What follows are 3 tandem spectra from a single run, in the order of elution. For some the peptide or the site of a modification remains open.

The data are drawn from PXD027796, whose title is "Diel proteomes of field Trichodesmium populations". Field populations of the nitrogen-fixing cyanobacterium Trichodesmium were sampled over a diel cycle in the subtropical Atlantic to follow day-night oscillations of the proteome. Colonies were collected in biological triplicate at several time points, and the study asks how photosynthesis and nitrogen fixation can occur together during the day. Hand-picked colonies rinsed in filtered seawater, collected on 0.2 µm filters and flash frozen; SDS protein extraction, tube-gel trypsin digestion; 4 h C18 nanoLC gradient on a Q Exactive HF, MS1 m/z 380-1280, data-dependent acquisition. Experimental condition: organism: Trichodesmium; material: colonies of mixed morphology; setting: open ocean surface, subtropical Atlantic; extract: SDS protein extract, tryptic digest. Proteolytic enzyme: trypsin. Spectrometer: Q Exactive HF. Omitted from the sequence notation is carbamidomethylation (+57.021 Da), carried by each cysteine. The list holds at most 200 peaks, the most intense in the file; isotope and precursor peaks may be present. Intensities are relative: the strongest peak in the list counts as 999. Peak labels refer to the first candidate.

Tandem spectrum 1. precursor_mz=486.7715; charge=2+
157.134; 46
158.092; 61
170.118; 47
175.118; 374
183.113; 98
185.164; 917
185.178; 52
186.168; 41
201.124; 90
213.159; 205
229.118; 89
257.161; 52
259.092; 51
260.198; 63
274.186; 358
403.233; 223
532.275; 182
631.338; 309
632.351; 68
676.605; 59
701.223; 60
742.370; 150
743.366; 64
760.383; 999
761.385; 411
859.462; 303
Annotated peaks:
- y1, 175.118
- y2, 274.186
- y5, 631.338
- y6, 760.383
- b2, 213.159
- y1-NH3, 158.092
- y2-NH3, 257.161
- y6-H2O, 742.370
- a2, 185.164
- VE-CO internal, 201.124
- VE internal, 229.118
- EE internal, 259.092
- a2 13C, 186.168
- y6-H2O 13C, 743.366
- y6 13C, 761.385
Peptide call: IVEEIDVR
Assignment confidence: 0.90
Modifications: none; Intensity explained: 78%; Bonds covered: 4 of 7

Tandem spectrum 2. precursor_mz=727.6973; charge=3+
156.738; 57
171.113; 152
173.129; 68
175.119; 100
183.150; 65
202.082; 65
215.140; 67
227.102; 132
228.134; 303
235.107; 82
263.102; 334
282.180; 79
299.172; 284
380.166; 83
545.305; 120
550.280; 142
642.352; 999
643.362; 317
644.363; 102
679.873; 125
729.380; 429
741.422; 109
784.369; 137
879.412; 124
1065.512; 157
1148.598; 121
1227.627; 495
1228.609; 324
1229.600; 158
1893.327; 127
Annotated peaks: no assignments
Peptide call: unknown

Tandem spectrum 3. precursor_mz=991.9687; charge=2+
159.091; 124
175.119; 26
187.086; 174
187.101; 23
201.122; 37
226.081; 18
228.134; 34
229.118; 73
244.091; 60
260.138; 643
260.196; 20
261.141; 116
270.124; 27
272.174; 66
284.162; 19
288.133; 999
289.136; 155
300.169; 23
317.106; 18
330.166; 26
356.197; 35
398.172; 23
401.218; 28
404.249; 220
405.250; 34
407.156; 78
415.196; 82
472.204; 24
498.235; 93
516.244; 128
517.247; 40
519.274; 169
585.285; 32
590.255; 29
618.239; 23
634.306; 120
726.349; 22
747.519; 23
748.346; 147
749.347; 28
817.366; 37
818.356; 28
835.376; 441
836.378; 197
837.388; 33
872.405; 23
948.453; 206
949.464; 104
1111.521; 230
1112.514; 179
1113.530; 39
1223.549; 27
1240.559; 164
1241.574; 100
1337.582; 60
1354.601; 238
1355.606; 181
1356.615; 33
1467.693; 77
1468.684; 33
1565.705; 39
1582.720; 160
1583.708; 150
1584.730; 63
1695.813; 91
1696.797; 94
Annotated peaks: no assignments
Peptide call: no peptide assigned